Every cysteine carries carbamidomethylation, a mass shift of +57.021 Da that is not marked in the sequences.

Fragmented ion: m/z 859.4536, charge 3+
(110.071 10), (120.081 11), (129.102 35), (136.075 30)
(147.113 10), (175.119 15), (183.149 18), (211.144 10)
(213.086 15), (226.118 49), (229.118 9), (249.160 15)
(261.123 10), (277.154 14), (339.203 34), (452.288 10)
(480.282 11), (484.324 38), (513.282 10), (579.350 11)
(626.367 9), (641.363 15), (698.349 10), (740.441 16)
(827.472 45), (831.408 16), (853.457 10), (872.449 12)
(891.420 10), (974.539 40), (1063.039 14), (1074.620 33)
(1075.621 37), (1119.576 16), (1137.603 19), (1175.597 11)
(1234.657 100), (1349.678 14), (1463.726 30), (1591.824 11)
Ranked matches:
* LPQISFADLKNDPYFSQQPIVR: 0.99
PTMs: none
Error: -1.7 ppm
Explained intensity: 69%
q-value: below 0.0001
Precursor neutral mass: 2575.339 Da
Residues whose order the peaks leave open: L1-P2, S5-D8, P19-V21
Annotated peaks: 175.119 [y1] | 484.324 [y4] | 740.441 [y6] | 827.472 [y7] | 974.539 [y8] | 1137.603 [y9] | 1234.657 [y10] | 1349.678 [y11] | 1463.726 [y12] | 1591.824 [y13] | 1063.039 [y18 2+] | 1119.576 [y19 2+] | 211.144 [b2] | 339.203 [b3] | 452.288 [b4] | 872.449 [b8] | 183.149 [a2] | 853.457 [p-H2O 3+] | 213.086 [int DP] | 226.118 [int PQ] | 229.118 [int DL] | 261.123 [int PY] | 120.081 [immonium F] | 136.075 [immonium Y]

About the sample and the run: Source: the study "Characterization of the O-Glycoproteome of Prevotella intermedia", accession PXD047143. The biological material was derived from Prevotella intermedia ATCC 25611 = DSM 20706. Experimental condition: strain: ATCC 25611. Digestion: trypsin. Spectra from Orbitrap Fusion Lumos.